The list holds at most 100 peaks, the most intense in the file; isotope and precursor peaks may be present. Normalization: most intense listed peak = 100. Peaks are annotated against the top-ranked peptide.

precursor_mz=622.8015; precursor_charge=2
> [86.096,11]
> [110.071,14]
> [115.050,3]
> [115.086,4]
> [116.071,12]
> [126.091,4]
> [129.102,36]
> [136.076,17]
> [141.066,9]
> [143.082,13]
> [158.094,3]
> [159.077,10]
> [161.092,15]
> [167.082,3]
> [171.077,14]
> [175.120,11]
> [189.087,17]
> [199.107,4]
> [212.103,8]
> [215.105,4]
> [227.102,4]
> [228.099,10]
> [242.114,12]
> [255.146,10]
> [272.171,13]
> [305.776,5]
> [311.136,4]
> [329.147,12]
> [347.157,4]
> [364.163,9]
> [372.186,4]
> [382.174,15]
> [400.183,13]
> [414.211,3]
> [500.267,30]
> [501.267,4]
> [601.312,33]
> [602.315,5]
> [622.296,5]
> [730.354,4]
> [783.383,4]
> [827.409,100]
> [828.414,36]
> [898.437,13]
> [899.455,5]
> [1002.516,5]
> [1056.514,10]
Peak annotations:
  827.41 y7
  828.41 y7 isotope
  601.31 y5
  500.27 y4
  189.09 b2
  161.09 a2
  171.08 b2-H2O
  400.18 b5-H2O
  898.44 y8
  272.17 y2
  329.15 b4-H2O
  175.12 y1
  159.08 int. TG
  228.10 b3-H2O
  255.15 y2-NH3
  1056.51 y10
  141.07 int. TG-H2O
  602.32 y5 isotope
  199.11 int. TP
  501.27 y4 isotope
  730.35 y6
  347.16 b4
  227.10 int. PE
  414.21 y7(2+)
  158.09 y1-NH3
Interpretation: STGTAPETPMPR [0.99]
Elemental formula: C51H85N15O19S | Monoisotopic mass: 1243.5867 Da | Precursor mass error: +1.4 ppm | Intensity explained: 66% | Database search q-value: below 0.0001 | Observed mass: 1243.588 Da

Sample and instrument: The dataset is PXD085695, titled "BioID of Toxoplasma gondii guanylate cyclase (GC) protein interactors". The sample was obtained from Toxoplasma gondii RH. Recorded for this sample: strain: RH; material: tachyzoites (purified from human foreskin fibroblasts); treatment: biotin 160 µM; time: 18 h; medium: D10 medium on human foreskin fibroblasts; extract: streptavidin pull-down of biotinylated proteins, on-bead trypsin digest. The proteins underwent trypsin digestion. The measurements were made on Q Exactive.